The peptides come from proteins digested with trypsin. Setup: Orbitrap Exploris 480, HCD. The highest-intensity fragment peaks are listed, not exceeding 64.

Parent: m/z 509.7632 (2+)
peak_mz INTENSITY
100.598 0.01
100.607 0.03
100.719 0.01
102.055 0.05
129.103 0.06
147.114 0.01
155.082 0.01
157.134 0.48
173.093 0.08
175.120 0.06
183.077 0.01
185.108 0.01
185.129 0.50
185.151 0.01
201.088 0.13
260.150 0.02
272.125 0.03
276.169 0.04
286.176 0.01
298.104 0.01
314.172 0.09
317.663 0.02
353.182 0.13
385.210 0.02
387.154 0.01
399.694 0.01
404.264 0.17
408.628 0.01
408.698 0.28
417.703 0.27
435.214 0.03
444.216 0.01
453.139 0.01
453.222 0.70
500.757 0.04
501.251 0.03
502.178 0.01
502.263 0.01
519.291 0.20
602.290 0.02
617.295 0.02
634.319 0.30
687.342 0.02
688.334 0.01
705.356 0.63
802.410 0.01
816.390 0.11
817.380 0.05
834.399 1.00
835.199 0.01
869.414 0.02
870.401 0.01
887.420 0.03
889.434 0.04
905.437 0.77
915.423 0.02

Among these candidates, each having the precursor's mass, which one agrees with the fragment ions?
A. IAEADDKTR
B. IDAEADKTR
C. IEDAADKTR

A fits best. How many b and y ions match? 16 for A, 7 for B and 7 for C.

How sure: confident
Explained peaks: immonium E (102.055), a2 (157.134), internal AE-28 (173.093), y1 (175.120), internal AE-18 (183.077), b2 (185.129), internal AE (201.088), y4(2+) (260.150), internal AEA (272.125), y2 (276.169), a3 (286.176), b3 (314.172), y5(2+) (317.663), y6(2+) (353.182), b4 (385.210), internal AEAD (387.154), y3 (404.264), y7-18(2+) (408.698), y7(2+) (417.703), y8-18(2+) (444.216), y8(2+) (453.222), prec-18(2+) (500.757), prec-17(2+) (501.251), y4-17 (502.263), y4 (519.291), y5-17 (617.295), y5 (634.319), y6-18 (687.342), y6-17 (688.334), y6 (705.356), y7-18 (816.390), y7-17 (817.380), y7 (834.399), y8-18 (887.420), y8 (905.437)